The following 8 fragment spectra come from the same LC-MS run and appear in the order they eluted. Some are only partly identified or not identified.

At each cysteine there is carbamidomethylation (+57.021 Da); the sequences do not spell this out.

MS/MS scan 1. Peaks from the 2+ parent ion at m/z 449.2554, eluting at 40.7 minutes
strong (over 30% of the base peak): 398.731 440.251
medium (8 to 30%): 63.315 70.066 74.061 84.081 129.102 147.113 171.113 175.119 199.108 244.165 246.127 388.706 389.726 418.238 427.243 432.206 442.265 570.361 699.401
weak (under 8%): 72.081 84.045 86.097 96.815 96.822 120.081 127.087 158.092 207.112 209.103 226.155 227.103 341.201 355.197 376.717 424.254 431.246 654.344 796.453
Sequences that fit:
#1 TPEKPTPK, 0.99
Calculated mass: 896.4967 Da | Order not shown by the fragments: P5-T6
Marked peaks: 147.11 is y1; 244.17 is y2; 442.27 is y4; 570.36 is y5; 699.40 is y6; 796.45 is y7; 398.73 is y7(2+); 199.11 is b2; 654.34 is b6; 129.10 is y1-H2O; 226.16 is y2-H2O; 424.25 is y4-H2O; 341.20 is y6-H2O(2+); 389.73 is y7-H2O(2+); 74.06 is a1; 171.11 is a2; 440.25 is precursor-H2O(2+); 227.10 is int PE; 355.20 is int PEK; 70.07 is immonium P; 84.05 is immonium E-H2O; 84.08 is immonium K-NH3

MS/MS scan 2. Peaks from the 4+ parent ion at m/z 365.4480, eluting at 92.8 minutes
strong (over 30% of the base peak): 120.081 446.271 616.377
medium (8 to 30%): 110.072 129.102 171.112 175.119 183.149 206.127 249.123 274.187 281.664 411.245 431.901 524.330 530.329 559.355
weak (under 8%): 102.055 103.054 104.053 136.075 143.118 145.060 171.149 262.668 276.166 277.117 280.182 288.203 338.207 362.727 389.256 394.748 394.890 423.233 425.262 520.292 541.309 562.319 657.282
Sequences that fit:
#1 FETDKNSLLHVR, 0.99
Calculated mass: 1457.7627 Da | Order not shown by the fragments: F1-E2, D4-N6, S7-L8
Marked peaks: 175.12 is y1; 274.19 is y2; 411.25 is y3; 206.13 is y3(2+); 524.33 is y4; 262.67 is y4(2+); 362.73 is y6(2+); 541.31 is y9(2+); 394.89 is y10(3+); 277.12 is b2; 249.12 is a2; 102.06 is immonium E; 110.07 is immonium H; 120.08 is immonium F

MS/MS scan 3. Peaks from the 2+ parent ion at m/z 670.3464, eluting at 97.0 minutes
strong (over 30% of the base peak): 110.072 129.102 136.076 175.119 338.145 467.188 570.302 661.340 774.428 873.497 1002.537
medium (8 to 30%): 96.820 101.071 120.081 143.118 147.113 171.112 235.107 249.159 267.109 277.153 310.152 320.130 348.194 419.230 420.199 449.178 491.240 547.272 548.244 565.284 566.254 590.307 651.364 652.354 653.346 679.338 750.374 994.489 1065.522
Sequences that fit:
#1 EAHEVLAVAMNR, 0.90
Calculated mass: 1338.6714 Da | Order not shown by the fragments: E1-A2, M10-N11
Marked peaks: 175.12 is y1; 420.20 is y3; 491.24 is y4; 590.31 is y5; 661.34 is y6; 774.43 is y7; 873.50 is y8; 1002.54 is y9; 570.30 is y10(2+); 338.15 is b3; 467.19 is b4; 566.25 is b5; 679.34 is b6; 750.37 is b7; 449.18 is b4-H2O; 548.24 is b5-H2O; 310.15 is a3; 143.12 is int AV-CO; 171.11 is int AV; 267.11 is int HE; 110.07 is immonium H

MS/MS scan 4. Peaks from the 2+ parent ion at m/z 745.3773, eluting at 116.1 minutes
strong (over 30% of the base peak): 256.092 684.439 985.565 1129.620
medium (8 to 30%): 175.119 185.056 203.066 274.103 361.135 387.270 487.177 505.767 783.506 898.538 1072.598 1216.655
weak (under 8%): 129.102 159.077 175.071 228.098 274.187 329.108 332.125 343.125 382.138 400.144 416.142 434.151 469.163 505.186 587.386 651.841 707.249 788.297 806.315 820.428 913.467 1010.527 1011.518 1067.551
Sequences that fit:
#1 DSASGSSDVPTVLVR, 0.99
Calculated mass: 1488.7420 Da | Order not shown by the fragments: D1-S2, T11-V12
Marked peaks: 175.12 is y1; 274.19 is y2; 387.27 is y3; 587.39 is y5; 684.44 is y6; 783.51 is y7; 898.54 is y8; 985.57 is y9; 1072.60 is y10; 1129.62 is y11; 1216.66 is y12; 203.07 is b2; 274.10 is b3; 361.14 is b4; 505.19 is b6; 707.25 is b8; 806.32 is b9; 185.06 is b2-H2O; 256.09 is b3-H2O; 343.13 is b4-H2O; 400.14 is b5-H2O; 487.18 is b6-H2O; 788.30 is b9-H2O; 175.07 is a2; 159.08 is int SA

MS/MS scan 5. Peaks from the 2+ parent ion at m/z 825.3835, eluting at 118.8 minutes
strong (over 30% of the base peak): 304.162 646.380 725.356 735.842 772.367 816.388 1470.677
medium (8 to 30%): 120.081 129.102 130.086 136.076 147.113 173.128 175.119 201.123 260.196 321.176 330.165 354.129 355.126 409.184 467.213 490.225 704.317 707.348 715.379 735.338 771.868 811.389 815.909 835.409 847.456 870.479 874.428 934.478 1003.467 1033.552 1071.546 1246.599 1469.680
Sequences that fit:
#1 EAGDACFNKYAYLK, 0.60
Marked peaks: 147.11 is y1; 260.20 is y2; 725.36 is y12(2+); 129.10 is y1-H2O; 130.09 is y1-NH3; 355.13 is b4-H2O; 816.39 is precursor-H2O(2+); 120.08 is immonium F; 136.08 is immonium Y

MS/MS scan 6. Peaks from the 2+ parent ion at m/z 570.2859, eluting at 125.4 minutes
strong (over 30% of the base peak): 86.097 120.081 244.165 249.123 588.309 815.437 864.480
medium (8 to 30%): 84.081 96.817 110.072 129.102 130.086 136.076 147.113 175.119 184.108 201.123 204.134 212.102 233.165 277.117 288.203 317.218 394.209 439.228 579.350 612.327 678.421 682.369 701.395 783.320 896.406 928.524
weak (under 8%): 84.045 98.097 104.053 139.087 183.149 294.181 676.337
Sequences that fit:
#1 (-17.03)-QAFQMHGIPK, 0.90
Calculated mass: 1138.5593 Da | Order not shown by the fragments: Q1-Q4, M5-G7
Marked peaks: 147.11 is y1; 244.17 is y2; 682.37 is y6; 783.32 is b7; 896.41 is b8; 129.10 is y1-H2O; 130.09 is y1-NH3; 84.05 is a1; 84.08 is immonium K-NH3; 86.10 is immonium L/I; 104.05 is immonium M; 110.07 is immonium H; 120.08 is immonium F

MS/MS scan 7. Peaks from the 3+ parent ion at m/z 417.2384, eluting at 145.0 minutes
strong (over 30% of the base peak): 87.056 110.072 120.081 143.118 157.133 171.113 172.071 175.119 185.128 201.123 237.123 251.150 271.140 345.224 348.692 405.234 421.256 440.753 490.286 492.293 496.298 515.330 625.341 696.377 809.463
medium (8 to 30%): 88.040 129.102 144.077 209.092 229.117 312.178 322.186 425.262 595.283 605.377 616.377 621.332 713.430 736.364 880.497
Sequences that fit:
#1 NGVVALAEALHR, 0.99
Calculated mass: 1248.6939 Da | Order not shown by the fragments: N1-G2
Marked peaks: 175.12 is y1; 312.18 is y2; 425.26 is y3; 496.30 is y4; 625.34 is y5; 696.38 is y6; 348.69 is y6(2+); 809.46 is y7; 405.23 is y7(2+); 880.50 is y8; 440.75 is y8(2+); 490.29 is y9(2+); 172.07 is b2; 271.14 is b3; 87.06 is a1; 144.08 is a2; 143.12 is int VA-CO; 157.13 is int AL-CO; 171.11 is int VA; 185.13 is int AL; 251.15 is int LH; 322.19 is int ALH; 110.07 is immonium H

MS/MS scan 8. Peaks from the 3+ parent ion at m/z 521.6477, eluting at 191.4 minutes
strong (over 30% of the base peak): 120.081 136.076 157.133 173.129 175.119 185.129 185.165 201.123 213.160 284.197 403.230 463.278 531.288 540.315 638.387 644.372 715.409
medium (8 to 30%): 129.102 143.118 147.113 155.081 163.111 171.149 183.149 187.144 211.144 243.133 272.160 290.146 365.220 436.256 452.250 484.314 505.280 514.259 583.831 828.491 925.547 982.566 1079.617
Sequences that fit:
#1 VLALSPGPLALQLDR, 0.99
Calculated mass: 1561.9192 Da | Order not shown by the fragments: V1-L2
Marked peaks: 175.12 is y1; 290.15 is y2; 403.23 is y3; 531.29 is y4; 644.37 is y5; 715.41 is y6; 828.49 is y7; 925.55 is y8; 463.28 is y8(2+); 982.57 is y9; 1079.62 is y10; 540.32 is y10(2+); 583.83 is y11(2+); 213.16 is b2; 284.20 is b3; 484.31 is b5; 638.39 is b7; 514.26 is y4-NH3; 185.17 is a2; 155.08 is int PG; 157.13 is int LA-CO; 173.13 is int LS-CO; 183.15 is int PL-CO; 185.13 is int LA; 201.12 is int LS; 211.14 is int PL; 272.16 is int ALS; 365.22 is int PGPL; 436.26 is int PGPLA

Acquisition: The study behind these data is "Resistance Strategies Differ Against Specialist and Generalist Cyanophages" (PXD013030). The study examines how naturally resistant marine Synechococcus cyanobacteria resist infection by specialist and generalist cyanophages, and whether resistance acts outside the cell (blocking entry) or inside it (arrest during infection). Proteomics was run on cyanobacterial cultures infected with cyanophages, plus an uninfected culture. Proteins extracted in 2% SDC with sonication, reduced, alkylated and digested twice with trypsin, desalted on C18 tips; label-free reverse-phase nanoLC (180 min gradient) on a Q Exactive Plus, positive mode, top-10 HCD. The sample was digested using trypsin. Fragmentation used: HCD.